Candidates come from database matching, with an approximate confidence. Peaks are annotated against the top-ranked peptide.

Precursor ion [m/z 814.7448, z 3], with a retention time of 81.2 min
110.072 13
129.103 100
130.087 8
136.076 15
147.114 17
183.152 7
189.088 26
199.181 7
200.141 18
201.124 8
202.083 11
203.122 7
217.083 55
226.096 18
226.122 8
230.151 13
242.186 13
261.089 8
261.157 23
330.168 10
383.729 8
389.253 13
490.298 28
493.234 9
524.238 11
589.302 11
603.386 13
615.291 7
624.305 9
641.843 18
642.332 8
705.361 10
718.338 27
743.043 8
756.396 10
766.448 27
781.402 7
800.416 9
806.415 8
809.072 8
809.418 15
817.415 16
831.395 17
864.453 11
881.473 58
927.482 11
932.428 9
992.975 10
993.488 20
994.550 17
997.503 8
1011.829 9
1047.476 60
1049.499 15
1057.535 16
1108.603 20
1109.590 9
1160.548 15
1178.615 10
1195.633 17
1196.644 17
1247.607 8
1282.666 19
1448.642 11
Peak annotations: 147.114 y1, 261.157 y2, 389.253 y3, 490.298 y4, 603.386 y5, 766.448 y6, 383.729 y6++, 881.473 y7, 994.550 y8, 1108.603 y9, 1195.633 y10, 1282.666 y11, 641.843 y11++, 992.975 y17++, 217.083 b2, 330.168 b3, 589.302 b5, 718.338 b6, 817.415 b7, 932.428 b8, 1047.476 b9, 524.238 b9++, 1160.548 b10, 624.305 b11++, 1448.642 b13, 129.103 y1-H2O, 130.087 y1-NH3, 864.453 y7-NH3, 1178.615 y10-NH3, 615.291 b11-H2O++, 189.088 a2, 809.072 p-NH3+++, 201.124 internal LS, 202.083 internal SN, 230.151 internal TK, 242.186 internal LK, 261.089 internal ME, 493.234 internal DYLT, 136.076 Imm-Y, 1196.644 y10 iso1
First choice: SELKMEVDDLSSNIDYLTKNK
Probability correct: 99%
Close rivals: nothing close
Formula: C104H172N26O39S | Theoretical neutral mass: 2441.1996 Da | Error: +5.3 ppm | Share of listed intensity explained: 75% | Bond coverage: 19 of 20 | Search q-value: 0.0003 | Protein match: Myosin heavy chain 7B (myh7b, G1KH46) | Position in protein: 1232-1252 | Protein's organism: Anolis carolinensis

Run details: Species in the dataset: Anolis carolinensis and Pogona vitticeps. Digestion enzyme: trypsin. For these measurements the instrument was Orbitrap Exploris 480 and fragmentation was done by HCD.